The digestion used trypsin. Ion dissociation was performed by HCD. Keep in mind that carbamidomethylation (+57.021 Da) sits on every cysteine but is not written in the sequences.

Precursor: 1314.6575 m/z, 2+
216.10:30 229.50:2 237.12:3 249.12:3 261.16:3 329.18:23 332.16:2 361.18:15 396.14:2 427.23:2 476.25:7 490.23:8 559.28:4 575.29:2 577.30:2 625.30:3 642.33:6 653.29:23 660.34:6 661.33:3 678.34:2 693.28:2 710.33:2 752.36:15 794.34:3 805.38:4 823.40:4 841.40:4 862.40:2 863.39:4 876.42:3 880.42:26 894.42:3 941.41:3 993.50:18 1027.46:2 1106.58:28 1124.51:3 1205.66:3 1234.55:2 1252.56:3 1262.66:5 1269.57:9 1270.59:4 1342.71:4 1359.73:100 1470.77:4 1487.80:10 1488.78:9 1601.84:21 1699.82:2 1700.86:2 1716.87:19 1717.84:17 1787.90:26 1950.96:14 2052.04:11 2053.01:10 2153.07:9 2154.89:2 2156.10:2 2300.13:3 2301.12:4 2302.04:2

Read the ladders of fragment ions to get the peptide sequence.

For the precursor at m/z 1314.6575 in charge state 2+, the neutral mass is 2627.300 Da.

y ladder from the C-terminus, baseline water + proton = 19.018:
y(n) 361.18: +342.16 = a gap, perhaps R + W
y(n) 490.23: +129.05 = E
y(n) 653.29: +163.06 = Y
y(n) 752.36: +99.07 = V
y(n) 880.42: +128.06 = Q
y(n) 993.50: +113.08 = L/I
y(n) 1106.58: +113.08 = L/I
y(n) 1205.66: +99.08 = V
y(n) 1262.66: +57.00 = G
y(n) 1359.73: +97.07 = P
y(n) 1487.80: +128.07 = Q
y(n) 1601.84: +114.04 = N
y(n) 1716.87: +115.03 = D
y(n) 1787.90: +71.03 = A
y(n) 1950.96: +163.06 = Y
y(n) 2153.07: +202.11 = a mass that would fit T + T
y(n) 2300.13: +147.06 = F
From the final y ion to the whole peptide (MH+): 328.18 = a gap of unknown composition

The b ladder begins at 1.007 (a proton) and is read from the N-terminus:
b2 216.10: +215.09 = a gap, perhaps N + T, or Q + S
b3 329.18: +113.08 = L/I
b4 476.25: +147.07 = F
b5 577.30: +101.05 = T
b6 678.34: +101.04 = T
b(n) 1027.46: +349.12 = a gap of unknown composition
b(n) 1269.57: +242.11 = a gap, perhaps E + L/I, or N + Q

Together the steps give <gap 215.09>LFTTYADNQPGVLLQVYE<gap 342.16>, with each open stretch written as its mass. Each L may be isoleucine.

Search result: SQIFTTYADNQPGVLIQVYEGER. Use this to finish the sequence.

215.09: SQ, 215.091 by calculation
342.16: GER, 342.165 by calculation
The whole peptide comes to 2627.287 Da, against 2627.300 measured.

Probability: 0.99
Ion assignments:
* 361.18 = y3
* 490.23 = y4
* 653.29 = y5
* 752.36 = y6
* 880.42 = y7
* 993.50 = y8
* 1106.58 = y9
* 1205.66 = y10
* 1262.66 = y11
* 1359.73 = y12
* 1487.80 = y13
* 1601.84 = y14
* 1716.87 = y15
* 1787.90 = y16
* 1950.96 = y17
* 2153.07 = y19
* 2300.13 = y20
* 216.10 = b2
* 329.18 = b3
* 476.25 = b4
* 577.30 = b5
* 678.34 = b6
* 1027.46 = b9
* 1269.57 = b11
* 862.40 = y7-H2O
* 863.39 = y7-NH3
* 1342.71 = y12-NH3
* 1470.77 = y13-NH3
* 1699.82 = y15-NH3
* 559.28 = b5-H2O
* 660.34 = b6-H2O
* 823.40 = b7-H2O
* 1124.51 = b10-NH3
* 1252.56 = b11-NH3
* 249.12 = FT internal
* 261.16 = IF internal
* 2301.12 = y20 13C